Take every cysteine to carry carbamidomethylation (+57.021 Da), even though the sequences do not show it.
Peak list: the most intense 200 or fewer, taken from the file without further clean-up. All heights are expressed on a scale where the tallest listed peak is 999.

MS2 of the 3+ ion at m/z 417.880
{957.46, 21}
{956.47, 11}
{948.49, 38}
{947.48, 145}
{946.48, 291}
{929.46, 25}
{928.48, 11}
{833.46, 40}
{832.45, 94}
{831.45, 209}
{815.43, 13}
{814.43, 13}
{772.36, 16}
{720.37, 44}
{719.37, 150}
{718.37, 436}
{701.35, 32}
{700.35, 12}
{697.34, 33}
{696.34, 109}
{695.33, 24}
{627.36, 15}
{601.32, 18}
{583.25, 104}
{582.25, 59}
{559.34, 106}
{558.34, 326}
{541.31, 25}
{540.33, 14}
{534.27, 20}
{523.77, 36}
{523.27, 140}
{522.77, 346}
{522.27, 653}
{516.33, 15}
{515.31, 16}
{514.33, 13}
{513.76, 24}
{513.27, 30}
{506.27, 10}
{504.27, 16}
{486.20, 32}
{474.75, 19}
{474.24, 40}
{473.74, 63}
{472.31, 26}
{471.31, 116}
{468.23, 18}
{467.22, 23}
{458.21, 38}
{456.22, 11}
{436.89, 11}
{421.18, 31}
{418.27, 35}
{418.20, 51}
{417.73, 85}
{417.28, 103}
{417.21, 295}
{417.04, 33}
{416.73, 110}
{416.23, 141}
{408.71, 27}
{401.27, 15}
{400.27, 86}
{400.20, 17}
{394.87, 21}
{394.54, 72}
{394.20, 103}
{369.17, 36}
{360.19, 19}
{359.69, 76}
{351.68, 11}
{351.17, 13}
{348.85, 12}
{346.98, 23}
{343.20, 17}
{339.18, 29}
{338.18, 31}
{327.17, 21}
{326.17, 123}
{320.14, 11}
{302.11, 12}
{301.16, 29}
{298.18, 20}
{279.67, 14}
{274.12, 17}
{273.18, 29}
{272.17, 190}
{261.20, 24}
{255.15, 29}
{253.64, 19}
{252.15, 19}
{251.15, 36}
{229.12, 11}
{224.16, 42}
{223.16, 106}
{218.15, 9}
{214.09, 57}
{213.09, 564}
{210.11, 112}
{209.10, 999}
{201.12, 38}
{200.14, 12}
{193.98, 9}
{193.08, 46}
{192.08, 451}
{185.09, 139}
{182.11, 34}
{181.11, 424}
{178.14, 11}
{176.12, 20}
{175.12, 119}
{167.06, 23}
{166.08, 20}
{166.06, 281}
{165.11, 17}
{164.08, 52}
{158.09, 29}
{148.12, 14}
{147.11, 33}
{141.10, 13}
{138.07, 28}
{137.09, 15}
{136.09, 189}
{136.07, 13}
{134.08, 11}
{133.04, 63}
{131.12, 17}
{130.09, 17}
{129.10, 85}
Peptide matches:
* AHPDICSAKPR (99%)
Modifications: only the fixed ones; Formula: C52H86N18O16S; Monoisotopic mass: 1250.6190 Da; Source protein: Antithrombin-III (serpinc1, A0A8P4GC31); Organism: Dicentrarchus labrax; Precursor neutral mass: 1250.618 Da; Residues whose order the peaks leave open: none
Peak identities:
- 133.04: imm(C(cam))
- 158.09: y1-NH3
- 175.12: y1
- 176.12: y1 13C
- 181.11: a2
- 182.11: a2 13C
- 185.09: internal PD-CO
- 200.14: internal AK
- 201.12: internal DI-CO
- 209.10: b2
- 210.11: b2 13C
- 213.09: internal PD
- 214.09: internal PD 13C
- 229.12: internal DI
- 255.15: y2-NH3
- 272.17: y2
- 273.18: y2 13C
- 274.12: internal IC
- 279.67: y5 2+
- 326.17: internal PDI
- 327.17: internal PDI 13C
- 351.17: y6-NH3 2+
- 359.69: y6 2+
- 360.19: y6 2+ 13C
- 394.20: y10 3+
- 394.54: y10 3+ 13C
- 394.87: y10 3+ 13C2
- 400.27: y3
- 401.27: y3 13C
- 416.23: y7 2+
- 416.73: y7 2+ 13C
- 421.18: b4
- 471.31: y4
- 472.31: y4 13C
- 473.74: y8 2+
- 474.24: y8 2+ 13C
- 474.75: y8 2+ 13C2
- 486.20: internal PDIC
- 506.27: a5
- 513.27: y9-H2O 2+
- 513.76: y9-NH3 2+
- 522.27: y9 2+
- 522.77: y9 2+ 13C
- 523.27: y9 2+ 13C2
- 523.77: y9 2+ 13C3
- 534.27: b5
- 540.33: y5-H2O
- 541.31: y5-NH3
- 558.34: y5
- 559.34: y5 13C
- 700.35: y6-H2O
- 701.35: y6-NH3
- 718.37: y6
- 719.37: y6 13C
- 720.37: y6 13C2
- 814.43: y7-NH3
- 815.43: y7-NH3 13C
- 831.45: y7
- 832.45: y7 13C
- 833.46: y7 13C2
- 946.48: y8
- 947.48: y8 13C
- 948.49: y8 13C2

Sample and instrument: The specimen is from Dicentrarchus labrax. The study characterises the serum proteome of European sea bass by shotgun proteomics and compares serum from fish vaccinated against red-spotted grouper nervous necrosis nodavirus (RGNNV) with serum from unvaccinated fish. Sample conditions: material: blood serum. Proteins were cut into peptides with trypsin. Measurements were performed with Orbitrap Exploris 480 as the instrument.